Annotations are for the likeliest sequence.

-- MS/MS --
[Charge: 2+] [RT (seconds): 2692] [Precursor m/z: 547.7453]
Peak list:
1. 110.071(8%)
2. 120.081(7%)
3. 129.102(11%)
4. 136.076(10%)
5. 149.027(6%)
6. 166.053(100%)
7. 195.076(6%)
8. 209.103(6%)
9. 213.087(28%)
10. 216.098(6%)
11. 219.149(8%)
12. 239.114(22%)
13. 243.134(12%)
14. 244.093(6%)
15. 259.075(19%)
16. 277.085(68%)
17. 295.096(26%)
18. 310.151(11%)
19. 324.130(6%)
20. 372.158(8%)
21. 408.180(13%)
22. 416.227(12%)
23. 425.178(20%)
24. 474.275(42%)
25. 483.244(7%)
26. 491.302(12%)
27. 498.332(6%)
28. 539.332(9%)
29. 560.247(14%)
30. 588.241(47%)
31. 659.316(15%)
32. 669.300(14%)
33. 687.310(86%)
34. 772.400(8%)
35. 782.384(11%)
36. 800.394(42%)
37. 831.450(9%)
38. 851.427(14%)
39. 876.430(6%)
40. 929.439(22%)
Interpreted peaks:
y1 +M(+15.99)	166.053
y2 +E	295.096
y3 +L	408.180
b2 +TH	239.114
b3 +A	310.151
b4 +D	425.178
b5 +Y	588.241
b6 +V	687.310
b7 +L	800.394
b8 +E	929.439
y2-H2O	277.085
b6-H2O	669.300
b7-H2O	782.384
a5	560.247
a6	659.316
a7	772.400
int(HA)	209.103
int(LE)	243.134
int(HAD)	324.130
imm H	110.071
imm Y	136.076
What it could be:
- THADYVLEM(+15.99) | 99%
Molecular formula: C47H71N11O17S; Precursor mass error: +0.9 ppm; Bond coverage: 7 of 8; Species: Homo sapiens; Observed mass: 1093.476 Da

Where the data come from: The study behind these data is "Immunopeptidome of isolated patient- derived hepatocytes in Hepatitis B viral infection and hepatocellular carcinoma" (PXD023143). The analysed material came from Homo sapiens. Sample conditions: extract: HLA-I bound peptides (immunoprecipitation). No enzymatic digestion preceded the measurement of these peptides. These are HCD spectra acquired on Orbitrap Fusion Lumos.